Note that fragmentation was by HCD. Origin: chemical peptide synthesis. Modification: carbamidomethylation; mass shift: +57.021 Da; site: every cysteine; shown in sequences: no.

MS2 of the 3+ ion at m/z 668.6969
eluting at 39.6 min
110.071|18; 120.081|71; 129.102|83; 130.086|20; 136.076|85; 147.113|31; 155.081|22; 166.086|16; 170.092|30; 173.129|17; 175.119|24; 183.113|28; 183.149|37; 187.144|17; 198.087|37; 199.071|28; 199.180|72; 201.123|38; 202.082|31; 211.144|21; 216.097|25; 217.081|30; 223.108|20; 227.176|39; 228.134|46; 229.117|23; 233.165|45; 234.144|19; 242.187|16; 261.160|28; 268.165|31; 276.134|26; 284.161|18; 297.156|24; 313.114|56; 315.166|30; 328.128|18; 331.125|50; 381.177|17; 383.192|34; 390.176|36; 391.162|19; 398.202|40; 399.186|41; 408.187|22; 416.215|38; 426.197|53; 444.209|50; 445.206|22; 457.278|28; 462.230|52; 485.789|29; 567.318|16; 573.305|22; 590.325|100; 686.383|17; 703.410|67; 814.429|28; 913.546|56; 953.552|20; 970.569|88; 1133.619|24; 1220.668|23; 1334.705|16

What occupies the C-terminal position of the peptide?
Lysine, written K.

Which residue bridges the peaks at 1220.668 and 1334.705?
Observed difference: 114.037. Matching residue: asparagine (N). Residue mass: 114.043.

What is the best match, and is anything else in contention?
GGTDLIINSYGPIIKNNSK
ID confidence: 0.99

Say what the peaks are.
129.102 (y_1-H2O), 130.086 (y_1-NH3), 136.076 (imm. Y), 147.113 (y_1), 155.081 (GP internal), 166.086 (y_3-NH3²⁺), 183.149 (PI-CO internal), 198.087 (b_3-H2O), 199.071 (TD-H2O internal), 199.180 (LI-CO internal), 201.123 (DL-CO internal), 202.082 (NS internal), 211.144 (PI internal), 216.097 (b_3), 217.081 (TD internal), 223.108 (y_4-NH3²⁺), 227.176 (LI internal), 228.134 (IN internal), 229.117 (DL internal), 234.144 (y_2), 242.187 (IK internal), 268.165 (GPI internal), 297.156 (INS-H2O internal), 313.114 (b_4-H2O), 315.166 (INS internal), 331.125 (b_4), 416.215 (a_5), 426.197 (b_5-H2O), 444.209 (b_5), 445.206 (y_4-NH3), 457.278 (y_8²⁺), 462.230 (y_4), 485.789 (y_9²⁺), 567.318 (y_10²⁺), 590.325 (y_5), 686.383 (y_6-NH3), 703.410 (y_6), 913.546 (y_8), 970.569 (y_9), 1220.668 (y_11), 1334.705 (y_12)

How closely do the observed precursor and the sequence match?
The m/z calculates to 668.6969, so the error is +0.1 ppm.

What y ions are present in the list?
y1, y2, y4, y5, y6, y8, y9, y10, y11 and y12.

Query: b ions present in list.
b3, b4 and b5.